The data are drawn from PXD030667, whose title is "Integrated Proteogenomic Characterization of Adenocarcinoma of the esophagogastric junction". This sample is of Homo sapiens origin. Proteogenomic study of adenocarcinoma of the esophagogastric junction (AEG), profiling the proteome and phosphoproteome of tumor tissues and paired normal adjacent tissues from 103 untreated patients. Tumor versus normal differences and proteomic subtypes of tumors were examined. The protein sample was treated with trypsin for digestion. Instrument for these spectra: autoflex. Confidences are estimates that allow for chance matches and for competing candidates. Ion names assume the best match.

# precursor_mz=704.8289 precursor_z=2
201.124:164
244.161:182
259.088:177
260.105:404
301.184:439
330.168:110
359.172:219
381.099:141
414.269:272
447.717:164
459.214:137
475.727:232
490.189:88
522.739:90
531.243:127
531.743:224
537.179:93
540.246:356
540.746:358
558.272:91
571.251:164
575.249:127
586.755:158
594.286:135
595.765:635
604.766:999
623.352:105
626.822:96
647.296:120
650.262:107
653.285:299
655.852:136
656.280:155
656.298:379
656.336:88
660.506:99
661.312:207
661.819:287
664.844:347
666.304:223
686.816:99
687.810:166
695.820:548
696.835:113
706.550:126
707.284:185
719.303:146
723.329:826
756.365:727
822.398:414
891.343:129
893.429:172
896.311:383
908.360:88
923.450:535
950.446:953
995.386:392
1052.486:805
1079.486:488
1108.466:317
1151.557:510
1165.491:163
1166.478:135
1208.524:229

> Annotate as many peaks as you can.
y2+ at 244.161, y3+ at 301.184, y4+ at 414.269, y6+ at 756.365, y7+ at 893.429, y8+ at 950.446, y8++ at 475.727, y9+ at 1079.486, y9++ at 540.246, y10+ at 1208.524, y10++ at 604.766, y11++ at 661.312, b2+ at 201.124, b3+ at 330.168, b4+ at 459.214, b6+ at 653.285, b7+ at 896.311, b8+ at 995.386, b9+ at 1108.466, b10+ at 1165.491, y9-H2O++ at 531.243, y9-NH3++ at 531.743, y10-H2O++ at 595.765, prec-H3PO4++ at 655.852, prec-H2O++ at 695.820, y9++ 13C at 540.746, y11++ 13C at 661.819

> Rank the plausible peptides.
#1 SLEEGHY(+79.97)VIGPK (99%)

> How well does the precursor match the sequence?
The error is -0.2 ppm, given a calculated m/z of 704.8290.

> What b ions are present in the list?
b2, b3, b4, b6, b7, b8, b9 and b10.